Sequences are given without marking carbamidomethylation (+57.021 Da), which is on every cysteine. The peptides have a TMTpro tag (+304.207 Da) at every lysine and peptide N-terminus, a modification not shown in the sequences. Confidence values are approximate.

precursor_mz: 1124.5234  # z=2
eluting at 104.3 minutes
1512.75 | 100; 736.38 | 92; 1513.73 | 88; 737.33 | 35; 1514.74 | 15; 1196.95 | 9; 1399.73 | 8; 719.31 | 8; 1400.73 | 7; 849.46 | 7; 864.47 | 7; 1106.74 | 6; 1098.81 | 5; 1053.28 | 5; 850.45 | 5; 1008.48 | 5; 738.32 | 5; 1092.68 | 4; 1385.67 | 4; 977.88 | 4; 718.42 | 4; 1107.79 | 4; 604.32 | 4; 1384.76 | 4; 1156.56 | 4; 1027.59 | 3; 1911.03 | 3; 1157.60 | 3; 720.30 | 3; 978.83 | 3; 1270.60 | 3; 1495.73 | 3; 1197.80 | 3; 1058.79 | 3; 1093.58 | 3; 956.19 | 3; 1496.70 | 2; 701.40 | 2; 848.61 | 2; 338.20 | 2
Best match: SGNSDVYENEIPGGQYTN
Match probability: 0.90
Next best: none
Modifications: only the fixed ones; Elemental formula: C89[13C]7H143N23[15N]2O37; Calculated monoisotopic mass: 2247.0252 Da; Mass error: +3.1 ppm; Cleavages seen: 6 of 17; Source protein: Pyruvate carboxylase, mitochondrial (PC, P11498); Location: 856-873; Taxon: Homo sapiens; Measured neutral mass: 2247.032 Da; Peptide ends: one end was not made by the enzyme; Order taken from the database: S1-V6, P12-N18
Ions assigned: 736.38 y7; 849.46 y8; 1092.68 y10; 1384.76 y12; 864.47 b6; 1027.59 b7; 1156.56 b8; 1270.60 b9; 1399.73 b10; 1512.75 b11; 718.42 y7-H2O; 719.31 y7-NH3; 1495.73 b11-NH3; 720.30 y7-NH3 13C; 737.33 y7 13C; 850.45 y8 13C; 1093.58 y10 13C; 1157.60 b8 13C; 1400.73 b10 13C; 1496.70 b11-NH3 13C; 1513.73 b11 13C

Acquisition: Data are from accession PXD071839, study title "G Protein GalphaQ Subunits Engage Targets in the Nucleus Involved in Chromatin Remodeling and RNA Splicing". Species: Homo sapiens. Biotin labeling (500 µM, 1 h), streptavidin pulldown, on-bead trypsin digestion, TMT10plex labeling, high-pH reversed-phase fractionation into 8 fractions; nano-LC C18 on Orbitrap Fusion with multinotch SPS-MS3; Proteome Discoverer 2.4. Conditions of this sample: strain: HEK293A; material: cells; extract: streptavidin pulldown of biotinylated proteins; multiplexed conditions: Galphaq(Q209L)-TurboID, Galphaq(wild type)-TurboID, TurboID-CaaX control. Peptides were generated by digestion with trypsin. Instrument: Orbitrap Fusion; fragmentation: CID. The fragment scans are low resolution (about ±0.5 m/z).